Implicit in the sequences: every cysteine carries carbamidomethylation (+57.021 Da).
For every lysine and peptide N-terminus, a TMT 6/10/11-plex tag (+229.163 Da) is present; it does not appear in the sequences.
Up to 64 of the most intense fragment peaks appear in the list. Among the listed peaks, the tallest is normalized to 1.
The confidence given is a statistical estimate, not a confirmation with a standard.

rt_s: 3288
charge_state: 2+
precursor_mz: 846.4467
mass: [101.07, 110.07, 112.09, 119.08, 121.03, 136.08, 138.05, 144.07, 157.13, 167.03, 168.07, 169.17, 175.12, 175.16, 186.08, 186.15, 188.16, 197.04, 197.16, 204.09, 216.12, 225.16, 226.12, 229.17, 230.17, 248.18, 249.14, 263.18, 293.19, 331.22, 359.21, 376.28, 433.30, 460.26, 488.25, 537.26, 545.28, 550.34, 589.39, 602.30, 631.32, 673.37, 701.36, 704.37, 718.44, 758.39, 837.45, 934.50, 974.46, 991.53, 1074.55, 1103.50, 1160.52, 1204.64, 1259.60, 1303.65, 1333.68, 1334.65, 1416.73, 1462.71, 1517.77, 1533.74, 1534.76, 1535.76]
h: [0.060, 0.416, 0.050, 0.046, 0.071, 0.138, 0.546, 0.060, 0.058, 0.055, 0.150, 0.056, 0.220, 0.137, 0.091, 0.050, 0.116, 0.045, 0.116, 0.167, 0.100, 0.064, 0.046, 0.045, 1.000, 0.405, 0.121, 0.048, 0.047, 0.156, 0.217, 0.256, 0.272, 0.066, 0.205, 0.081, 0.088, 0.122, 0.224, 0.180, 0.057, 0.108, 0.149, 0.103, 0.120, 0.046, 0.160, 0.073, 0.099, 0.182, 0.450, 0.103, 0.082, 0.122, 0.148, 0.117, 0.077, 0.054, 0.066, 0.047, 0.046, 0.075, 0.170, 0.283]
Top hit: EEGGVGSEEGVGK
Chance of being right: 0.99
Other possibilities: none close
Modifications: only the fixed ones; Explained intensity: 43%; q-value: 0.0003; Residues the ladder does not order: S7-E8
Peak annotations:
- y1, 376.28
- y2, 433.30
- y4, 589.39
- y5, 718.44
- y7, 934.50
- y8, 991.53
- y11, 1204.64
- y12, 1333.68
- b1, 359.21
- b2, 488.25
- b3, 545.28
- b4, 602.30
- b5, 701.36
- b6, 758.39
- b8, 974.46
- b9, 1103.50
- b10, 1160.52
- b11, 1259.60
- a1, 331.22
- a2, 460.26
- precursor-H2O++, 837.45
- intact tag, 230.17

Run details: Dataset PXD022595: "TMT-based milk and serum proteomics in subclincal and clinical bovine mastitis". The sample under study is from Bos taurus. Recorded for this sample: material: serum. enzyme=trypsin. What were the spectra measured on? Q Exactive.